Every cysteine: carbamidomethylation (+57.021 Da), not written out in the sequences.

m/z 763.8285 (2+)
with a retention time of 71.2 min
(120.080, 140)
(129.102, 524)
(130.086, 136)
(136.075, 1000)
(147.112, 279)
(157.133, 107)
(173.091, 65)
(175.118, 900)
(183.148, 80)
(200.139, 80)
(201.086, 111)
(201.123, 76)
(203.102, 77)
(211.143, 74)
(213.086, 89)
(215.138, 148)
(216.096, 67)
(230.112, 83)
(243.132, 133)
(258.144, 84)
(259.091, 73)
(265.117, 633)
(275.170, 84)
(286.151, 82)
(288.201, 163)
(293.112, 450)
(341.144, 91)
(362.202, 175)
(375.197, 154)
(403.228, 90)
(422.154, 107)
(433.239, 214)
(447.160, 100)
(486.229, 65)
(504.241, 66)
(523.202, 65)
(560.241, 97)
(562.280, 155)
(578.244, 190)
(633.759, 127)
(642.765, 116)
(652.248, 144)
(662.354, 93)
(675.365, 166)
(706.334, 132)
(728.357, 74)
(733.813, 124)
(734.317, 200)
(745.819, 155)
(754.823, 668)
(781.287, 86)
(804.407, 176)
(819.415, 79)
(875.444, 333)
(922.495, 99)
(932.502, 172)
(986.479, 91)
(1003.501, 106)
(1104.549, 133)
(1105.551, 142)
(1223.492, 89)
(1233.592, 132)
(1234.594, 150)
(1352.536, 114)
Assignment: IEELEEEIEAER, carrying a calcium ion in place of two protons (+37.947 Da) at an undetermined site
Posterior probability: 45%
Other possibilities: IEELEEELEAER with a calcium ion in place of two protons (+37.947 Da) (unlocalised) [45%]
Interpreted peaks (best match): {"y1": 175.118, "precursor-H2O^2": 754.823, "y3": 375.197, "a2": 215.138, "b5": 652.248, "b2": 243.132, "y10-H2O^2": 633.759, "y10^2": 642.765, "b11": 1352.536, "b10": 1223.492, "b6": 781.287, "y2-H2O": 286.151, "y6-H2O": 728.357, "y4": 504.241, "b4": 523.202, "y4-H2O": 486.229}

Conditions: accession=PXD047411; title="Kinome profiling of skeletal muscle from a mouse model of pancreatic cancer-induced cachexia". The origin of the sample is Mus musculus. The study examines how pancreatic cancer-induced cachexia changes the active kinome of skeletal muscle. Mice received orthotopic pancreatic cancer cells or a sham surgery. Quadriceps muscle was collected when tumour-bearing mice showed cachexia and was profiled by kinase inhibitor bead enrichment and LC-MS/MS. The sample: strain: C57BL/6J; material: quadriceps muscle; extract: multiplexed kinase inhibitor bead enrichment. Proteolysis was carried out with trypsin. Instrument: Q Exactive HF, HCD.